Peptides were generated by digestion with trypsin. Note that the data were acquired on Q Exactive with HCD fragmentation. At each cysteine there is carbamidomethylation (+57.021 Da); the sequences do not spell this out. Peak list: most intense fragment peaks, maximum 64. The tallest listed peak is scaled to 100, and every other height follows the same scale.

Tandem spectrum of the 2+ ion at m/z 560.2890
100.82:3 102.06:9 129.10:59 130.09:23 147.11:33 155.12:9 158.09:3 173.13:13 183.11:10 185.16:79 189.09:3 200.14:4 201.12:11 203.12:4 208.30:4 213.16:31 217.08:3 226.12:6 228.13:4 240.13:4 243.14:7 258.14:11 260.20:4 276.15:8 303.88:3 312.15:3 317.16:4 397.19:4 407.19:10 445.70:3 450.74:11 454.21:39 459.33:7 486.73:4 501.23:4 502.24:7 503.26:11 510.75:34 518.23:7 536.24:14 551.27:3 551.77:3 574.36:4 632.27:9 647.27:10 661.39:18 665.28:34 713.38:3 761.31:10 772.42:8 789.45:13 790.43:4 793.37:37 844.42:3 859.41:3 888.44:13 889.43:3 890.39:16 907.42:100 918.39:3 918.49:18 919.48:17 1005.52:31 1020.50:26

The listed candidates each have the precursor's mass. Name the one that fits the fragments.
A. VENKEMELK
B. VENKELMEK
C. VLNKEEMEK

Answer: C
Matched b and y ion counts: 4 for A, 7 for B and 14 for C.

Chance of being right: 0.99
Matched peaks:
147.11 y1
276.15 y2
407.19 y3
536.24 y4
665.28 y5
793.37 y6
397.19 y6++
907.42 y7
454.21 y7++
1020.50 y8
510.75 y8++
213.16 b2
713.38 b6
844.42 b7
129.10 y1-H2O
130.09 y1-NH3
258.14 y2-H2O
518.23 y4-H2O
647.27 y5-H2O
890.39 y7-NH3
445.70 y7-NH3++
502.24 y8-NH3++
185.16 a2
551.77 p-NH3++
200.14 int(LN-CO)
228.13 int(LN)
243.14 int(NK)
501.23 int(NKEE)
102.06 immonium E
Looks chimeric with: ISEQSDAKLK (2+), giving b2 201.12, y2 260.20, y4 459.33, y5 574.36, y6 661.39, y7 789.45, b8 859.41, y8 918.49, y9 1005.52